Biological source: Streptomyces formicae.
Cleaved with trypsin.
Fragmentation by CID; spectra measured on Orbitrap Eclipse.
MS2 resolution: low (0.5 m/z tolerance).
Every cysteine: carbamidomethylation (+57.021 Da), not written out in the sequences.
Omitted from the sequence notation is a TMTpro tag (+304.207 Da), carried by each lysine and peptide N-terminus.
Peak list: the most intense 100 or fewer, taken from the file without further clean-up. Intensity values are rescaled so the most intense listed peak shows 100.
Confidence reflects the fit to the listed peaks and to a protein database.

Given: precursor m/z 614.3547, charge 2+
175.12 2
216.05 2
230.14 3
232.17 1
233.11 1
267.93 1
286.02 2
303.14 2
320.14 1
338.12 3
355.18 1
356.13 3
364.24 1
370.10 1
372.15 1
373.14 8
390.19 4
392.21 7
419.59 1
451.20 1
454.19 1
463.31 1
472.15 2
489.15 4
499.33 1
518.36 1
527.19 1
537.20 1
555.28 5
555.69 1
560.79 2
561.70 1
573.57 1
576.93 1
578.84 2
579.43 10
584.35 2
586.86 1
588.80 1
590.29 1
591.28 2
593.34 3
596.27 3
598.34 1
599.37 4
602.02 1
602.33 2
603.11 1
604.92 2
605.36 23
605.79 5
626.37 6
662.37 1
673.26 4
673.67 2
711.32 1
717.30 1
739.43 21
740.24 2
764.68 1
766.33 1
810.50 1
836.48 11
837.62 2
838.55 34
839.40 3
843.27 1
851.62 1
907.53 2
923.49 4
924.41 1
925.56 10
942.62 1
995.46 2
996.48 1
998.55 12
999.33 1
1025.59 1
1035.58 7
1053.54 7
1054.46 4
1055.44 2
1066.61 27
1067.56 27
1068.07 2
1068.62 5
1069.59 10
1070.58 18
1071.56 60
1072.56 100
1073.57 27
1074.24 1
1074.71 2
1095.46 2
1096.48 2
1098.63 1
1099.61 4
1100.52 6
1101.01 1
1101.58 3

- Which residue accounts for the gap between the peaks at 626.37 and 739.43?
  A residue mass of 113.08, that of leucine or isoleucine (L/I), matches the observed gap of 113.06.

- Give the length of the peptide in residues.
  The peptide is 8 residues long.

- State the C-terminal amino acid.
  Arginine, R.

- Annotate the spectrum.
  y1 +R	175.12
y3 +SQ	390.19
y5 +LV	602.33
y7 +YA	836.48
b1 +S	392.21
b2 +Y	555.28
b3 +A	626.37
b4 +L	739.43
b5 +V	838.55
b6 +S	925.56
b7 +Q	1053.54
y3-17	373.14
b7-18	1035.58
prec-18^2	605.36
b4 13C	740.24
y7 13C	837.62
b5 13C	839.40
b7 13C	1054.46

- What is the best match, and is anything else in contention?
  SYALVSQR 99%

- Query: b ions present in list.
  b1, b2, b3, b4, b5, b6 and b7.

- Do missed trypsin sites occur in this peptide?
  No site was missed.

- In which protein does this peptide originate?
  BPP domain-containing protein (KY5_6574, A0A291QJ39), residues 199 to 206.